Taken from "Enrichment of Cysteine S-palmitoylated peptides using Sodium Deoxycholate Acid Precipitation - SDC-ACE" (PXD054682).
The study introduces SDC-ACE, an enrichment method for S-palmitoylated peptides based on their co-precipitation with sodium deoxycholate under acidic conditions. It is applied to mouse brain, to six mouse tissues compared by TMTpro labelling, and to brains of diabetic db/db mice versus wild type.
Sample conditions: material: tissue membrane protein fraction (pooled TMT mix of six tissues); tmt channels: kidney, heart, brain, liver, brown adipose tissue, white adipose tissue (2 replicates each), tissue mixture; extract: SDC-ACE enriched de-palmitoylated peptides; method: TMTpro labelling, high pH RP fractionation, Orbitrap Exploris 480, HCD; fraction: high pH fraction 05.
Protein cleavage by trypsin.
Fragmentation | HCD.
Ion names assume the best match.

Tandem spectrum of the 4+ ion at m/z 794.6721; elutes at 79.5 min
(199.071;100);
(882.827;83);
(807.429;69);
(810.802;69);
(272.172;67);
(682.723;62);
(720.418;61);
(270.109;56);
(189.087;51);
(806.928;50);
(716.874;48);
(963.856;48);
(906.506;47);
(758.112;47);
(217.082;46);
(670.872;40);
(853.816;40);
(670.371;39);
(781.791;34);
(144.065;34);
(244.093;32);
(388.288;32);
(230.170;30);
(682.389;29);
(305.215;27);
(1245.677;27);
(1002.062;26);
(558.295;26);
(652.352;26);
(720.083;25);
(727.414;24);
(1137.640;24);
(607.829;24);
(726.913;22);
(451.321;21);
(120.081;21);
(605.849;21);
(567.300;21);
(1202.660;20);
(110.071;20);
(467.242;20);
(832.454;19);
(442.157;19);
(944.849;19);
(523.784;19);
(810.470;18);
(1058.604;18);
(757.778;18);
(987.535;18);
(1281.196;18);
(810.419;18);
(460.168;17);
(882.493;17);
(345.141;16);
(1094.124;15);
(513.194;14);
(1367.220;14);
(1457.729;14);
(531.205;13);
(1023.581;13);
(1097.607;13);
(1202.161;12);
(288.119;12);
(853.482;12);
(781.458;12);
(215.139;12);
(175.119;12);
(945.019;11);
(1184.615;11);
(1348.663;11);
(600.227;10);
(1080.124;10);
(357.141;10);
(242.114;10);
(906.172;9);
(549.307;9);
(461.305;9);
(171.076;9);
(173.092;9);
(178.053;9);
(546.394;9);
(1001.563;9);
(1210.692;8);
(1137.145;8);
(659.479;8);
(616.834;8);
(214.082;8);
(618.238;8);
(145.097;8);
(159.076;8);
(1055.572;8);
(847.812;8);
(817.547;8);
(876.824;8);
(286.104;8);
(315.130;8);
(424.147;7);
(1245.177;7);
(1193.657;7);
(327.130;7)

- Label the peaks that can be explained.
  y1 (451.32), y7 (1097.61), y7²⁺ (549.31), y8 (1210.69), y8²⁺ (605.85), y9²⁺ (670.37), y10²⁺ (726.91), y11²⁺ (806.93), y12³⁺ (682.39), y13³⁺ (720.08), y14³⁺ (757.78), y15³⁺ (781.46), y16³⁺ (810.47), y17³⁺ (853.48), y18³⁺ (882.49), y19³⁺ (906.17), b2 (217.08), b3 (288.12), b4 (345.14), b5 (460.17), b6 (531.21), b7 (618.24), y8-NH3 (1193.66), b2-H2O (199.07), b3-H2O (270.11), b4-H2O (327.13), b5-H2O (442.16), b6-H2O (513.19), b7-H2O (600.23), a2 (189.09), int(AGD) (244.09), int(AGDA) (315.13), int(LLK[TMTpro]) (659.48), cleaved tag (305.22), y9²⁺ 13C (670.87), y12³⁺ 13C (682.72), y13³⁺ 13C (720.42), y10²⁺ 13C (727.41), y14³⁺ 13C (758.11), y11²⁺ 13C (807.43)

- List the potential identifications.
  DTAGDASESALLK[TMTpro]C[Carbamidomethyl]IELSC[Carbamidomethyl]GSVRK[TMTpro]
Conf.: 0.99
Not ruled out: -

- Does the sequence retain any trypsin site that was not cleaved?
  It contains 2, located after K13 and R23.

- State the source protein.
  Sodium/potassium-transporting ATPase subunit alpha-2 (Atp1a2, Q6PIE5, Mus musculus), residues 444 to 467.